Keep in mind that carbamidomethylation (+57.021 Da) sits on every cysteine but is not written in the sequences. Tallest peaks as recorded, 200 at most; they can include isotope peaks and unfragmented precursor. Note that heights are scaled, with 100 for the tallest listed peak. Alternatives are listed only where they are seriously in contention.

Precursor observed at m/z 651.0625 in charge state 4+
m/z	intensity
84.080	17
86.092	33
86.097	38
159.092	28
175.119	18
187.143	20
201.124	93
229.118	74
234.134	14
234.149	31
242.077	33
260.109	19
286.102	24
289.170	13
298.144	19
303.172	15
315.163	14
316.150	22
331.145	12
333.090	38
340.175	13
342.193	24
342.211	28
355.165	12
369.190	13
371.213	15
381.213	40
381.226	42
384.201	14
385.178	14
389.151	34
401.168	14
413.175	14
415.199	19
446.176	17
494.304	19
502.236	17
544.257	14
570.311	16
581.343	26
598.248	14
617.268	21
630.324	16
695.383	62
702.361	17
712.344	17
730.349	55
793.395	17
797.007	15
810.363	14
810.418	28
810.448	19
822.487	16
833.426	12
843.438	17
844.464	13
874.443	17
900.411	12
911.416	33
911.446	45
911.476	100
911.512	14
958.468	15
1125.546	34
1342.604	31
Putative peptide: DLLSDWLDSTLGCDVTDNSIFSK (high)
Precursor mass error: +9.9 ppm
Intensity explained: 53%
Bonds covered: 15 of 22
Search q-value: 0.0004
Source protein: Cysteine--tRNA ligase, cytoplasmic (CARS1, P49589)
Location: 192-214
Fragment ions: 84.08 imm(K-NH3) | 86.10 imm(L/I) | 159.09 imm(W) | 201.12 a(2) | 229.12 b(2) | 234.15 y(2) | 331.15 int(LGC) | 333.09 int(GCD) | 342.21 b(3) | 381.21 y(3) | 389.15 int(SDW) | 415.20 int(DWL) | 446.18 int(LGCD) | 494.30 y(4) | 502.24 int(LSDW) | 544.26 b(5) | 581.34 y(5) | 695.38 y(6) | 712.34 b(6)-H2O | 730.35 b(6) | 793.40 y(7)-NH3 | 810.42 y(7) | 843.44 b(7) | 911.45 y(8) | 958.47 b(8) | 1125.55 y(10) | 1342.60 y(12)

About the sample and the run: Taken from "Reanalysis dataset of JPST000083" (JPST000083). organism=Homo sapiens. Experimental condition: strain: 414C2 induced pluripotent stem cell line; material: cells. The proteins underwent trypsin digestion. Measurements were performed with TripleTOF 5600 as the instrument.